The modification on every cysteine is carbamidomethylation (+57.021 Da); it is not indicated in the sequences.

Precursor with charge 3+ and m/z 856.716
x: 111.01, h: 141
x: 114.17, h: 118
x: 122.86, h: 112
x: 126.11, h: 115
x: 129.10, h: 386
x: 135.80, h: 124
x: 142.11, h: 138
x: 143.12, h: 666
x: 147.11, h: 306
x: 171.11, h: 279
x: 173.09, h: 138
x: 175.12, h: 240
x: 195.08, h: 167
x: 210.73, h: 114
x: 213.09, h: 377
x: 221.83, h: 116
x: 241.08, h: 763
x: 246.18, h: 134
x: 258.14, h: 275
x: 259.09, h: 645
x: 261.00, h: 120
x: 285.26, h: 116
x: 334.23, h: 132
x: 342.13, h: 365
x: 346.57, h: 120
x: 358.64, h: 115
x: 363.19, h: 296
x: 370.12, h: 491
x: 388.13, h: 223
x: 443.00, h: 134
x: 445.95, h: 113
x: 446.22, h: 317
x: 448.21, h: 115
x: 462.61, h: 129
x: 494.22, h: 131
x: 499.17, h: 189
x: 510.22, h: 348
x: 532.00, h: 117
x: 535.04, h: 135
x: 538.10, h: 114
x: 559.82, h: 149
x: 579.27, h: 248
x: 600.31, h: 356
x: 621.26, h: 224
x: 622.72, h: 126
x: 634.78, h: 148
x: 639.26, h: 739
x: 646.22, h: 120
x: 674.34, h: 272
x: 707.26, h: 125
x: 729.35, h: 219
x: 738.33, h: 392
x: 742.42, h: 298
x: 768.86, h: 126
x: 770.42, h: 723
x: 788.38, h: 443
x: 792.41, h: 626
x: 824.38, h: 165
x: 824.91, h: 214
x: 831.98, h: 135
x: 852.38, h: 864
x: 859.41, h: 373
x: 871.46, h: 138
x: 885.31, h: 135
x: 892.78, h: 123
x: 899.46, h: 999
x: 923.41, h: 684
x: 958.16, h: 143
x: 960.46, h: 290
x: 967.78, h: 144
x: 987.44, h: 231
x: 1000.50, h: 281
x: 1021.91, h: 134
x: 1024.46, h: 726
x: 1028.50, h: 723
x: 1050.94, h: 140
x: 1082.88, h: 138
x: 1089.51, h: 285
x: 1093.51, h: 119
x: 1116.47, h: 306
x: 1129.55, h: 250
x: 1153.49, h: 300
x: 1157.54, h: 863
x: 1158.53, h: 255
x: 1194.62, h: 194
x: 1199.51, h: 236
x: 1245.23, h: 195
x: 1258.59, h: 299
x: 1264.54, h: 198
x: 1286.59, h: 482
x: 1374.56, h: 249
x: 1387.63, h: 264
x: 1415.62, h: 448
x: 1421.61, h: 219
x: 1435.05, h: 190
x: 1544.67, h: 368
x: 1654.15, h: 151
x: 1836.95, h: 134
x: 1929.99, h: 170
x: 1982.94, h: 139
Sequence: GLSGERAVEEEEEETANVEM[Oxidation]SEK
Probability correct: 0.99
Calculated mass: 2567.1181 Da; Intensity explained: 65%; Bonds covered: 17 of 22; Protein's organism: Homo sapiens; Neutral mass: 2567.126 Da; Order not fixed by the main ion series: G1-L2, G4-R6, A7-V8, S21-E22
Ion assignments: {"y_1-H2O+": 129.10, "a_2+": 143.12, "y_1+": 147.11, "b_2+": 171.11, "y_3-H2O++": 173.09, "internal EE-H2O": 241.08, "b_3+": 258.14, "internal EE": 259.09, "y_3+": 363.19, "internal EEE-H2O": 370.12, "internal EEE": 388.13, "y_4-CH4SO+": 446.22, "y_4+": 510.22, "b_11++": 579.27, "b_6+": 600.31, "y_5-H2O+": 621.26, "b_12-H2O++": 634.78, "y_5+": 639.26, "y_6-CH4SO+": 674.34, "y_6+": 738.33, "a_8+": 742.42, "b_8+": 770.42, "y_7-CH4SO+": 788.38, "y_7+": 852.38, "y_8-CH4SO+": 859.41, "a_9+": 871.46, "b_9+": 899.46, "y_8+": 923.41, "y_9-CH4SO+": 960.46, "a_10+": 1000.50, "y_9+": 1024.46, "b_10+": 1028.50, "y_10-CH4SO+": 1089.51, "a_11+": 1129.55, "y_10+": 1153.49, "b_11+": 1157.54, "y_21++": 1199.51, "a_12+": 1258.59, "y_11-H2O+": 1264.54, "b_12+": 1286.59, "a_13+": 1387.63, "b_13+": 1415.62, "b_14+": 1544.67}

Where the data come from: Sampled organism(s): Homo sapiens. The proteins were cleaved with trypsin. The spectra were recorded with HCD fragmentation.